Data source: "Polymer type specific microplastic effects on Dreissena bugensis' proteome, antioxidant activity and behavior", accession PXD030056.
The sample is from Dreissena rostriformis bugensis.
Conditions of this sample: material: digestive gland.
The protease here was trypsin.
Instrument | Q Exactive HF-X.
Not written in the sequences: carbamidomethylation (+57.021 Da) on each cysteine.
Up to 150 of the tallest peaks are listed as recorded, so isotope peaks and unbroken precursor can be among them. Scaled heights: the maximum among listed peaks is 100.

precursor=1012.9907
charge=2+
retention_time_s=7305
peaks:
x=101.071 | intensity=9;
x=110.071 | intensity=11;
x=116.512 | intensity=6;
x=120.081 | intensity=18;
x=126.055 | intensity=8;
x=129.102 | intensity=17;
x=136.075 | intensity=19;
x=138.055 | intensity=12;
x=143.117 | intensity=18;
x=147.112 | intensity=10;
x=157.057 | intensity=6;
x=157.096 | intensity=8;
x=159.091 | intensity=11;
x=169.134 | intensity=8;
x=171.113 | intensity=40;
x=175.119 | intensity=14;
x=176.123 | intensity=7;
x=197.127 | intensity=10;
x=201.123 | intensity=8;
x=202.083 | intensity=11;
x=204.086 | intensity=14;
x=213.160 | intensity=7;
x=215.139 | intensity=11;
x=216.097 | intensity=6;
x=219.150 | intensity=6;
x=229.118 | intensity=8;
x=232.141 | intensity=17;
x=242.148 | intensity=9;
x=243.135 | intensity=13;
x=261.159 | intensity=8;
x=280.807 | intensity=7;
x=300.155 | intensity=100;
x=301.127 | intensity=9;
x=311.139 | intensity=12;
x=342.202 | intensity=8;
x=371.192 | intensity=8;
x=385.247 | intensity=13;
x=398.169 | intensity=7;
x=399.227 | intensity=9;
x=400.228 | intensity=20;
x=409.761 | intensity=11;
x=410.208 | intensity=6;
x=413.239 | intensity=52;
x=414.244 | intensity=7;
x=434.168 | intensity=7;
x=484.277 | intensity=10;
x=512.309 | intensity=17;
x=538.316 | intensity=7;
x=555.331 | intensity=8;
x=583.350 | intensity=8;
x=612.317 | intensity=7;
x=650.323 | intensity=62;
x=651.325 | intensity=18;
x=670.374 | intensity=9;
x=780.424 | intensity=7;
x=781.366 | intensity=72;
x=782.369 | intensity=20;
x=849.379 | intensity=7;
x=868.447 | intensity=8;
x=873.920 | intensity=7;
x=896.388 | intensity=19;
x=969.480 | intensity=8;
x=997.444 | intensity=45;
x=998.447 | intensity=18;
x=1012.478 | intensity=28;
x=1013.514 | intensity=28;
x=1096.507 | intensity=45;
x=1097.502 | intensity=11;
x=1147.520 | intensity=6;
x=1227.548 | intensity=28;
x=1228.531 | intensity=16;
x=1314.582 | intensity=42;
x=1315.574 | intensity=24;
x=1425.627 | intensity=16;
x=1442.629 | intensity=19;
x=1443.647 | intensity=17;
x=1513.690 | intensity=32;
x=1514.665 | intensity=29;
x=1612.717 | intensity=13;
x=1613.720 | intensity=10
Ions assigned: 175.119 y1 | 232.141 y2 | 650.323 y6 | 781.366 y7 | 896.388 y8 | 997.444 y9 | 1096.507 y10 | 1227.548 y11 | 1314.582 y12 | 1442.629 y13 | 1513.690 y14 | 171.113 b2 | 300.155 b3 | 413.239 b4 | 512.309 b5 | 583.350 b6 | 1425.627 y13-NH3 | 780.424 b8-H2O | 143.117 a2 | 385.247 a4 | 201.123 int(VT) | 213.160 int(IV) | 215.139 int(EI-CO) | 216.097 int(QS) | 229.118 int(VE) | 243.135 int(EI) | 342.202 int(VEI) | 101.071 immonium Q | 120.081 immonium F | 414.244 b4 iso1 | 651.325 y6 iso1 | 782.369 y7 iso1 | 998.447 y9 iso1 | 1097.502 y10 iso1
ID: AVEIVAQSMVTDMPSSFGR
ID confidence: 0.99
Mods: none
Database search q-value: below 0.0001
Source protein: Non-specific lipid-transfer protein (DPMN_081158, A0A9D3Y4L1)
Protein positions: 253-271
Stretches of unproven order: A1-V2, P14-F17